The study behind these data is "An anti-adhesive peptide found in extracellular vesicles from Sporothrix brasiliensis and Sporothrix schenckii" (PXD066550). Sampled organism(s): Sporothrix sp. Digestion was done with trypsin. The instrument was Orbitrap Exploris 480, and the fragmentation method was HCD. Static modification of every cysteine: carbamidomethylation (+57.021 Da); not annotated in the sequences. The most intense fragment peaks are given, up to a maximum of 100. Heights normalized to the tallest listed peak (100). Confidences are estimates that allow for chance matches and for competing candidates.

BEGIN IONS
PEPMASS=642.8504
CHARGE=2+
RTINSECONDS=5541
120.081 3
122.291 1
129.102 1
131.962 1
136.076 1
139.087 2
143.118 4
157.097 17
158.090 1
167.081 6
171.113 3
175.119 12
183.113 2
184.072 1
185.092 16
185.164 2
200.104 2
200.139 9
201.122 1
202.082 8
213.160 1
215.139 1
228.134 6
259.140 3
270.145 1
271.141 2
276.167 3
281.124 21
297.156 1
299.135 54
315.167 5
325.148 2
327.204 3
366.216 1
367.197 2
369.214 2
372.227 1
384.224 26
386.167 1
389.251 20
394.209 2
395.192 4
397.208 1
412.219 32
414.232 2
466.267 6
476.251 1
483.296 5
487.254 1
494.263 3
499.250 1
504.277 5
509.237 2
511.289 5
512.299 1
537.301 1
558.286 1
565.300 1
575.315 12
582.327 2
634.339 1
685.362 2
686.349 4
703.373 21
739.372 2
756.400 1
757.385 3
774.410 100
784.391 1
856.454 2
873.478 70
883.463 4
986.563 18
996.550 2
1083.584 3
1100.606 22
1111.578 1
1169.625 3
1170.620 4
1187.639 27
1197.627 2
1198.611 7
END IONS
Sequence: PSNLVAQADLTR
Probability: 99%
Alternative assignments: none found
Modified residues: none | Monoisotopic mass: 1283.6834 Da
Peak annotations: 143.118 [int VA-CO]; 157.097 [a2]; 158.090 [y1-NH3]; 167.081 [b2-H2O]; 171.113 [int VA]; 175.119 [y1]; 184.072 [int SN-H2O]; 185.092 [b2]; 185.164 [int LV-CO]; 200.104 [int AQ]; 200.139 [int NL-CO]; 202.082 [int SN]; 213.160 [int LV]; 215.139 [int LT]; 228.134 [int NL]; 259.140 [y2-NH3]; 271.141 [a3]; 276.167 [y2]; 281.124 [b3-H2O]; 297.156 [int SNL-H2O]; 299.135 [b3]; 315.167 [int SNL]; 327.204 [int NLV]; 372.227 [y3-NH3]; 384.224 [a4]; 386.167 [int AQAD]; 389.251 [y3]; 394.209 [b4-H2O]; 395.192 [b4-NH3]; 412.219 [b4]; 414.232 [int SNLV]; 483.296 [a5]; 487.254 [y4-NH3]; 494.263 [b5-NH3]; 504.277 [y4]; 511.289 [b5]; 558.286 [y5-NH3]; 565.300 [b6-NH3]; 575.315 [y5]; 582.327 [b6]; 634.339 [prec-NH3(2+)]; 685.362 [y6-H2O]; 686.349 [y6-NH3]; 703.373 [y6]; 756.400 [y7-H2O]; 757.385 [y7-NH3]; 774.410 [y7]; 856.454 [y8-NH3]; 873.478 [y8]; 986.563 [y9]; 1083.584 [y10-NH3]; 1100.606 [y10]; 1169.625 [y11-H2O]; 1170.620 [y11-NH3]; 1187.639 [y11]